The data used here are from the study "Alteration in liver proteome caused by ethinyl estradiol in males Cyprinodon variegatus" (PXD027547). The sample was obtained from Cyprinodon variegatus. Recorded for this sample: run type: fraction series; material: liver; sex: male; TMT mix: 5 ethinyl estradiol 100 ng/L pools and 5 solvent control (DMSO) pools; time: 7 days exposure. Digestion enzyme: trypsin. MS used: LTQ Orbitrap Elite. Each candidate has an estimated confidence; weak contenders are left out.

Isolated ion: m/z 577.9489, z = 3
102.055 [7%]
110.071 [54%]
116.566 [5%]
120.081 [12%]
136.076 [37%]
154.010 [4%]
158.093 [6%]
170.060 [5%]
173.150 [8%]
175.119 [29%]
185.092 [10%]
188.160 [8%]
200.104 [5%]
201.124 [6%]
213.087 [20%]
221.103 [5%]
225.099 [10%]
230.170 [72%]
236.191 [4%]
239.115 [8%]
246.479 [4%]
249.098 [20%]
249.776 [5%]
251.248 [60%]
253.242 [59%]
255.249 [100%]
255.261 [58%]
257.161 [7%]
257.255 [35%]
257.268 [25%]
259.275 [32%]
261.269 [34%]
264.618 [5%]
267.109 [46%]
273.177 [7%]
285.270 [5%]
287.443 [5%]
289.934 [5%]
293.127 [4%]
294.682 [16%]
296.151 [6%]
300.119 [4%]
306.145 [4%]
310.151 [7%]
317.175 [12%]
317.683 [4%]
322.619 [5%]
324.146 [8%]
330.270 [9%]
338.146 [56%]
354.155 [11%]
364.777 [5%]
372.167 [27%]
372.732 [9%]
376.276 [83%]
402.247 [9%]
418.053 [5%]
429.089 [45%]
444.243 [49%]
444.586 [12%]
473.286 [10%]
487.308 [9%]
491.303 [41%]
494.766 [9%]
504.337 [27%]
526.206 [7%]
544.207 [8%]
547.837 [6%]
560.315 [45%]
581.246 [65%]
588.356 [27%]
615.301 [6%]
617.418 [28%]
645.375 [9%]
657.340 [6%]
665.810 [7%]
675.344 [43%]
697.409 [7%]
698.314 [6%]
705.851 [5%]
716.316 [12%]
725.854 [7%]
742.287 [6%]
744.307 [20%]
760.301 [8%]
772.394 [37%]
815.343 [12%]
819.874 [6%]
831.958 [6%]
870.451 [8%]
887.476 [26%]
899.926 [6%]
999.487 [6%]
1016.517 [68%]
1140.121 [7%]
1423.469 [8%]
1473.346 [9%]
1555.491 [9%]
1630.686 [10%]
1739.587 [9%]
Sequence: (+42.01)-SHAWGYAASNGPDK(+229.16)
How sure: almost certain, 99%
Modified residues: acetylation on the N-terminus and a TMT 6/10/11-plex tag on K14
Calculated mass: 1730.8215 Da
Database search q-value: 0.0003
Protein match: Carbonic anhydrase (A0A3Q2G2H2)
Protein positions: 2-15
Measured neutral mass: 1730.825 Da
Peak annotations: y1+ at 376.276, tag ion at 230.170, b5+ at 581.246, b3+ at 338.146, Imm-H at 110.071, b2+ at 267.109, y2+ at 491.303, Imm-Y at 136.076, y3+ at 588.356, b2-H2O+ at 249.098, b6+ at 744.307, y3++ at 294.682, b7+ at 815.343, a6+ at 716.316, y2-H2O+ at 473.286, y8++ at 494.766, y4+ at 645.375, a2+ at 239.115, a1+ at 102.055, a3+ at 310.151, int(YAA) at 306.145